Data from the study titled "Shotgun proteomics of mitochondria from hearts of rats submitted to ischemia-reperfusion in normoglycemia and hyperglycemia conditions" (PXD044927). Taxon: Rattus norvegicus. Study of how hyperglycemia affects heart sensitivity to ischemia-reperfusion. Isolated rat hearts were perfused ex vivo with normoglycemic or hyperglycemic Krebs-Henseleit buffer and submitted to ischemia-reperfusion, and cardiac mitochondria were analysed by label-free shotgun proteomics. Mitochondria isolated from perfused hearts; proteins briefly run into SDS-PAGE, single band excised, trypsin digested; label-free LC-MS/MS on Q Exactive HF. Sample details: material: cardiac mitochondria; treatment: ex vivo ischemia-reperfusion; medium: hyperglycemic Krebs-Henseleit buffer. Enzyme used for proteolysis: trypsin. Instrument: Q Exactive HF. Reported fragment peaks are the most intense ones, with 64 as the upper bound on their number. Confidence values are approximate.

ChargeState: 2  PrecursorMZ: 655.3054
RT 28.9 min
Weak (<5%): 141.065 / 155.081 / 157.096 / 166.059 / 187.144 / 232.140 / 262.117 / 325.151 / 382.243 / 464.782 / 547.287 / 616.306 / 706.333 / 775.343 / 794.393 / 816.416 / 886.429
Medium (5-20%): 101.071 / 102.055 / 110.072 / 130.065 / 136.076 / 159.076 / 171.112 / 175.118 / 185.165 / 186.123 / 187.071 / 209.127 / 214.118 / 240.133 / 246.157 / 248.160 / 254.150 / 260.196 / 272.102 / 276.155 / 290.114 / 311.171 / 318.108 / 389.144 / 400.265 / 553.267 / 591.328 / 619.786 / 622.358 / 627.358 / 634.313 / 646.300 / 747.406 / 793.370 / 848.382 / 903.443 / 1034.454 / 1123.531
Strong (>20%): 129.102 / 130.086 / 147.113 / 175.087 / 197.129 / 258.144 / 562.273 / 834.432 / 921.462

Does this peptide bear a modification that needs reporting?
Yes, the peptide is modified: oxidation on W3.

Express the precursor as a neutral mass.
Neutral mass: 1308.596 Da; formula: (m/z − 1.00728) × 2.

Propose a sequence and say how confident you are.
ADW(+15.99)SSLSRDEK (90%)

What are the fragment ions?
129.102  y1-H2O
921.462  y8
147.113  y1
834.432  y7
258.144  y2-H2O
130.086  y1-NH3
562.273  y9++
634.313  y5
276.155  y2
553.267  y9-H2O++
1034.454  b9
747.406  y6
102.055  immonium E
903.443  y8-H2O
619.786  y10++
187.071  b2
159.076  a2
389.144  b3
646.300  p-H2O++
1123.531  y9
616.306  y5-H2O
547.287  y4
816.416  y7-H2O